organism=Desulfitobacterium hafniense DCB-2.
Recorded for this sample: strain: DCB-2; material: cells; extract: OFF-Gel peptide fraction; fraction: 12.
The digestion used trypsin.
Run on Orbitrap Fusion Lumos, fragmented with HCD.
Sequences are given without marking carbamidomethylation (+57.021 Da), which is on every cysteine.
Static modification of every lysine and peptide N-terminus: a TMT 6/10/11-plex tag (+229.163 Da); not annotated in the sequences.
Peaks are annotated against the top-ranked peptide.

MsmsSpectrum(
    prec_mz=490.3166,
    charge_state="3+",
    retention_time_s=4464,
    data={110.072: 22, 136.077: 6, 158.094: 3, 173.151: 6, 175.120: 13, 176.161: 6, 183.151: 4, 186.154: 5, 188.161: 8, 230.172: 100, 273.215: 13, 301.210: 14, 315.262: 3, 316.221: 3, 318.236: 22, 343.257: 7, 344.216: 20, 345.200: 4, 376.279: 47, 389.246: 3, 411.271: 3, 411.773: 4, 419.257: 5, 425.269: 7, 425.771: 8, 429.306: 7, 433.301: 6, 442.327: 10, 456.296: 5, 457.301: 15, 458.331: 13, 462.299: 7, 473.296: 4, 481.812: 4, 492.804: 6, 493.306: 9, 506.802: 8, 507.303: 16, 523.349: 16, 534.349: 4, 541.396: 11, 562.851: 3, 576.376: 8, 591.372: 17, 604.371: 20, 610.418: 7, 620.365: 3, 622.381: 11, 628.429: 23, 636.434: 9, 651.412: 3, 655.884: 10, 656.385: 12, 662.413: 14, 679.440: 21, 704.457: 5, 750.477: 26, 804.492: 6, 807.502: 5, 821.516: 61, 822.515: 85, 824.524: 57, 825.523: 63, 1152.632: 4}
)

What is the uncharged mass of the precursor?
With 1.00728 as the proton mass, (m/z − 1.00728) × 3 = 1467.928 Da.

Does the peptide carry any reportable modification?
None.

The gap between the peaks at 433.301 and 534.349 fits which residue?
Taking the difference yields 101.048, in agreement with threonine (T), residue mass 101.048.

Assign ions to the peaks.
y1 +K 376.279, y2 +G 433.301, y3 +T 534.349, y4 +G 591.372, y5 +L 704.457, b1 +L 343.257, b2 +V 442.327, b3 +V 541.396, b4 +S 628.429, y5-NH3^2 344.216, b4-H2O 610.418, a1 315.262, immonium H 110.072, intact tag 230.172

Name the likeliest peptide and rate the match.
  LVVSHLGTGK - 99%

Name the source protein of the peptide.
Negative regulator of genetic competence (Dhaf_4102, B8FTL9), residues 139 to 148.